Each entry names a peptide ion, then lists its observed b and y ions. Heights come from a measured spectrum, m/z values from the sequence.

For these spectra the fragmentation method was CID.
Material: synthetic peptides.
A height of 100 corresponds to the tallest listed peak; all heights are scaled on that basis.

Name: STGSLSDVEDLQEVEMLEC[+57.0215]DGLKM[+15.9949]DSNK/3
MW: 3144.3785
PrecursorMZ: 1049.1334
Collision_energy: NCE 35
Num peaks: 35
333.140 1 b4
348.188 2 y3
446.225 3 b5
533.257 2 b6
610.250 2 y5
648.284 2 b7
656.779 2 y11++
713.321 2 y12++
738.345 1 y6
747.352 3 b8
778.841 6 y13++
843.363 5 y14++
876.395 2 b9
892.897 5 y15++
908.451 4 y8
957.418 7 y16++
991.421 2 b10
1021.447 17 y17++
1023.478 3 y9
1077.989 10 y18++
1104.505 2 b11
1135.503 12 y19++
1200.024 64 y20++
1249.558 29 y21++
1307.072 51 y22++
1312.551 2 y11
1342.093 7 b24++
1350.588 100 y23++
1399.606 2 b25++
1407.130 22 y24++
1425.635 3 y12
1443.122 2 b26++
1450.646 8 y25++
1460.675 1 b14
1479.157 14 y26++

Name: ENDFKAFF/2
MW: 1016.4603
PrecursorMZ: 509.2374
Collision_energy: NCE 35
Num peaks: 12
166.086 100 y1
244.093 6 b2
313.155 73 y2
330.181 2 y5++
384.192 16 y3
387.695 2 y6++
426.698 27 b7++
444.716 4 y7++
659.355 20 y5
705.320 16 b6
774.382 22 y6
852.389 35 b7

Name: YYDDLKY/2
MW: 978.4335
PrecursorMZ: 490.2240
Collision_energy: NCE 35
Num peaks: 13
182.081 17 y1
310.176 5 y2
327.134 27 b2
399.687 7 b6++
408.692 4 y6++
423.260 16 y3
442.161 6 b3
538.287 8 y4
557.188 11 b4
653.314 100 y5
670.272 11 b5
798.367 15 b6
816.377 13 y6

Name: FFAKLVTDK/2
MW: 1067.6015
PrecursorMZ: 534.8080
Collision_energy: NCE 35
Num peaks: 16
262.140 5 y2
295.144 24 b2
363.187 13 y3
366.181 8 b3
387.740 14 y7++
461.755 35 b8++
462.256 15 y4
494.276 4 b4
575.340 31 y5
607.360 7 b5
703.435 24 y6
706.429 14 b6
774.472 100 y7
807.476 6 b7
921.540 6 y8
922.503 22 b8

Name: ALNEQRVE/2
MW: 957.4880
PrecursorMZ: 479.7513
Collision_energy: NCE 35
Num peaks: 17
148.060 15 y1
185.128 28 b2
247.129 13 y2
299.171 10 b3
330.669 1 y5++
356.690 12 b6++
387.691 86 y6++
403.230 29 y3
406.225 42 b7++
428.214 21 b4
444.233 14 y7++
531.289 38 y4
556.273 10 b5
660.331 33 y5
712.374 23 b6
774.374 100 y6
811.442 57 b7

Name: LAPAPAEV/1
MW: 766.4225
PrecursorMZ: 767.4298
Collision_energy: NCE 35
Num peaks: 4
415.219 32 y4
521.308 4 b6
583.309 100 y6
650.351 15 b7

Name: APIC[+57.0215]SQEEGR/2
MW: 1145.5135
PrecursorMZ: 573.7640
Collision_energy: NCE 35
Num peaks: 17
169.097 5 b2
232.140 17 y2
282.181 10 b3
361.183 14 y3
433.177 7 y7++
442.212 13 b4
490.226 41 y4
529.244 9 b5
538.245 86 y9++
618.284 12 y5
657.302 4 b6
705.316 69 y6
786.345 9 b7
865.347 100 y7
915.388 16 b8
972.409 1 b9
978.431 36 y8

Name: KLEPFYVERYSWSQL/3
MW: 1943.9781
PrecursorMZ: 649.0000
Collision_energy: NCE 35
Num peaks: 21
242.186 2 b2
260.160 2 y2
347.193 7 y3
439.245 2 b7++
468.282 3 b4
503.766 8 b8++
533.272 13 y4
534.759 3 y8++
581.816 11 b9++
584.293 7 y9++
615.350 1 b5
620.304 5 y5
663.348 10 b10++
706.864 15 b11++
778.413 5 b6
783.367 3 y6
799.904 100 b12++
843.420 25 b13++
907.449 78 b14++
908.949 19 y14++
1006.524 2 b8

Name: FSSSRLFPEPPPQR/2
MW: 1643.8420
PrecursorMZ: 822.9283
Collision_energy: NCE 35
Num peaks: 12
400.230 2 y3
497.283 2 y4
565.273 4 b5
594.336 100 y5
678.357 2 b6
825.425 2 b7
922.478 2 b8
967.500 4 y8
1051.521 96 b9
1080.584 5 y9
1148.573 2 b10
1470.738 3 b13

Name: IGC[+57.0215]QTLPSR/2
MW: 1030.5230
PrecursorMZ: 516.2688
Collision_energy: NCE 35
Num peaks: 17
171.113 2 b2
175.119 7 y1
262.151 4 y2
331.143 12 b3
351.201 2 y6++
359.204 100 y3
431.216 47 y7++
459.202 27 b4
472.288 29 y4
560.250 10 b5
573.336 26 y5
673.334 32 b6
701.394 20 y6
770.387 2 b7
857.419 4 b8
861.425 4 y7
918.446 11 y8

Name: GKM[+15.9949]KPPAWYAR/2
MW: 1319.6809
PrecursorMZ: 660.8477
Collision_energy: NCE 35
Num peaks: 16
246.156 2 y2
333.159 5 b3
409.219 2 y3
430.724 5 y7++
461.254 12 b4
494.772 3 y8++
538.273 3 b9++
568.289 22 y9++
595.299 5 y4
632.337 8 y10++
763.389 5 y6
860.441 100 y7
988.536 14 y8
1075.539 5 b9
1135.572 3 y9
1146.576 2 b10